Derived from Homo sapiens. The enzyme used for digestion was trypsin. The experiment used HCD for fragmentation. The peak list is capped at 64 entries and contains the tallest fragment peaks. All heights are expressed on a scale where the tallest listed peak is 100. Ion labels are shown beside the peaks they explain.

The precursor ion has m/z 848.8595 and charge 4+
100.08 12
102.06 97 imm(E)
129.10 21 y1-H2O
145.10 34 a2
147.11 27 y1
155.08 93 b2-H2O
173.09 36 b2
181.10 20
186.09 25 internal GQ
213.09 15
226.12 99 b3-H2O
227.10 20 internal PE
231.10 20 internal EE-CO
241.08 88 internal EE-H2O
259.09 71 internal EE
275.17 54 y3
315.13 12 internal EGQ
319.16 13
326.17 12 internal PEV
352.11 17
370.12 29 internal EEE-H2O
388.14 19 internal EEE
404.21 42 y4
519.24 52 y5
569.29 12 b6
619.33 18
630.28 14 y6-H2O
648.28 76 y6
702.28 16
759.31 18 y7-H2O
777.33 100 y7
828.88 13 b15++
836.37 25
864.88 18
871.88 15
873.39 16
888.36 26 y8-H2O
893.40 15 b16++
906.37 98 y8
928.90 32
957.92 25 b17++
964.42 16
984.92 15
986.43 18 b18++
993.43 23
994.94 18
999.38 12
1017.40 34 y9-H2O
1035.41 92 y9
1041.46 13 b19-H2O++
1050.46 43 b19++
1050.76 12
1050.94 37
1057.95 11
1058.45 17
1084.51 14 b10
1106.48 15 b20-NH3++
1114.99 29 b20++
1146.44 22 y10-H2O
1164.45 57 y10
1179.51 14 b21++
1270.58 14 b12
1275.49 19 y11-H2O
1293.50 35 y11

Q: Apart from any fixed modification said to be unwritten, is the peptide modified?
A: No, there is none to report.

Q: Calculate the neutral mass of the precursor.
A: Using (m/z − 1.00728) × 4, the mass is 3391.409 Da.

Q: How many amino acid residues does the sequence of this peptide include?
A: 30 residues.

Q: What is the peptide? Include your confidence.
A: ATAPEVKEEEGEKEEEEGQEEEEEEDEGAK
Assignment confidence: very strong, 99%
Other possibilities: nothing close